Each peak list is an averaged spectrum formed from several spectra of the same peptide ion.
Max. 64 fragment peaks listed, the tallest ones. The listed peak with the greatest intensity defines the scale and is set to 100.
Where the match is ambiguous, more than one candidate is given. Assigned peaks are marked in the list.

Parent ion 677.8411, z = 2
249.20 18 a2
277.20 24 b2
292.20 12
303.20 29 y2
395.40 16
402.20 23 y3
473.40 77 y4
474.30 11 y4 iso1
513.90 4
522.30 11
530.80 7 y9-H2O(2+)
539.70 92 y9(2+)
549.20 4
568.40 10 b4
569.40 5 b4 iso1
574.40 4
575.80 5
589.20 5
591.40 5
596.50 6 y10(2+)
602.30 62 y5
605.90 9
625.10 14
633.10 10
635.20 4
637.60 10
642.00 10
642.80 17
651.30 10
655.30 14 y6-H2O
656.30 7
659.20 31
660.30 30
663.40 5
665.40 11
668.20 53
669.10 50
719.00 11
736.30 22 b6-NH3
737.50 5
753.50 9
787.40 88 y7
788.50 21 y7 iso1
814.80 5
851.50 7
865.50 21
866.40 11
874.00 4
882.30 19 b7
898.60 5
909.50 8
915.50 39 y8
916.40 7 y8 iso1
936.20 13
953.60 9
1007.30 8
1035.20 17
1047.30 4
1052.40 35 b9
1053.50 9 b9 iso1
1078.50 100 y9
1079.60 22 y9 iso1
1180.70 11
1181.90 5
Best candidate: YIYQNAEAVQR
Reliability: confident, 99%
Also possible: none close
Intensity explained: 60%
Bonds covered: 8 of 10
Source protein: Serine--tRNA ligase, mitochondrial (dia4, Q9UTB2)
Residues: 54-64
Taxon: Schizosaccharomyces pombe

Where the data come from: In terms of species, the sample is from Schizosaccharomyces pombe. MS2 fragmentation method: CID. Expect fragment mass errors of up to 0.5 m/z.